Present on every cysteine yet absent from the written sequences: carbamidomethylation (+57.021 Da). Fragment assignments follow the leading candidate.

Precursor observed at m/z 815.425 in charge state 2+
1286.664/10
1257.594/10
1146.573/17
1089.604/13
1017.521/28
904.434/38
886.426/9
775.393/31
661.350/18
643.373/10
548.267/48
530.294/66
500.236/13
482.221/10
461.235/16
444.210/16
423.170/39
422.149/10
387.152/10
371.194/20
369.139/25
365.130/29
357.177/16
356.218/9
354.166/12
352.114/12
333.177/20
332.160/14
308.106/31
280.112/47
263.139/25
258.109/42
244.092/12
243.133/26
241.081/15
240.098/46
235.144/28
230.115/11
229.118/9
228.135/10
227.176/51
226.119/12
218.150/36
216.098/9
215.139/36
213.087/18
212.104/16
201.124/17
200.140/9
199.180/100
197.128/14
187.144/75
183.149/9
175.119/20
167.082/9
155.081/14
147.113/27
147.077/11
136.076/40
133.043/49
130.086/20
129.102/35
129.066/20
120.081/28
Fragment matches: 129.102 is y1-H2O; 130.086 is y1-NH3; 147.113 is y1; 199.180 is a2; 200.140 is y2-H2O; 201.124 is y2-NH3; 218.150 is y2; 227.176 is b2; 333.177 is y3; 356.218 is b3; 357.177 is int IEN; 369.139 is int EQE-H2O; 371.194 is int LEQ; 387.152 is int EQE; 444.210 is y4-NH3; 461.235 is y4; 500.236 is int LEQE; 548.267 is y5; 661.350 is y6; 775.393 is y7; 886.426 is y8-H2O; 904.434 is y8; 1017.521 is y9; 1146.573 is y10; 1257.594 is y11-NH3
Plausible peptides:
1) ILEQEIENLSQDAK (0.99)
Mods: none; Formula: C69H116N18O27; Calculated mass: 1628.8257 Da; Explained intensity: 41%; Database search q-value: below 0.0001; Protein's organism: Felis catus

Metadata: The biological material was derived from Felis catus. Conditions of this sample: material: brain tissue; health: healthy. Peptides were generated by digestion with trypsin. Acquisition: HCD on Q Exactive HF.